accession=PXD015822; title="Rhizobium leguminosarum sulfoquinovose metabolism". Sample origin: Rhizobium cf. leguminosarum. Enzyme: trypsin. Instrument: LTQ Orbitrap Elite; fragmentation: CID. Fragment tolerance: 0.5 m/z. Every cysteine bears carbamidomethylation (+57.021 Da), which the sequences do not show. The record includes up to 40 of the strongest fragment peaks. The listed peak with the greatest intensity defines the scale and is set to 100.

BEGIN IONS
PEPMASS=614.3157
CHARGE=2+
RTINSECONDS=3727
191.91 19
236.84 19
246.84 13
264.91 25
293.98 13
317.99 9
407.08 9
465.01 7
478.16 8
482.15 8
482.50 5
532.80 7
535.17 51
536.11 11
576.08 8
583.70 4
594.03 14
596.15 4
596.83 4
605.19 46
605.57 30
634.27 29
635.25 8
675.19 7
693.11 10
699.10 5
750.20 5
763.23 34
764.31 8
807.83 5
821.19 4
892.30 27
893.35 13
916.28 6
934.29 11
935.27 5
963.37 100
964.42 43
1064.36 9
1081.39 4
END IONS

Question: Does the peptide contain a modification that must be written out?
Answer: No, none to report.

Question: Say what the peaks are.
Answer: y_2 +FK = 293.98, y_3 +I = 407.08, y_4 +A = 478.16, y_5 +G = 535.17, y_6 +V = 634.27, y_7 +E = 763.23, y_8 +E = 892.30, y_9 +A = 963.37, y_9²⁺ = 482.15, y_10 +T = 1064.36, y_10²⁺ = 532.80, b_2 +YT = 264.91, b_4 +AE = 465.01, b_5 +E = 594.03, b_6 +V = 693.11, b_7 +G = 750.20, b_8 +A = 821.19, b_9 +I = 934.29, b_10 +F = 1081.39, b_2-H2O = 246.84, b_3-H2O = 317.99, b_5-H2O = 576.08, b_6-H2O = 675.19, b_9-H2O = 916.28, a_2 = 236.84, precursor-H2O²⁺ = 605.19, y_5 M+1 = 536.11, y_6 M+1 = 635.25, y_7 M+1 = 764.31, y_8 M+1 = 893.35, b_9 M+1 = 935.27, y_9 M+1 = 964.42

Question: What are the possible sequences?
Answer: YTAEEVGAIFK 0.99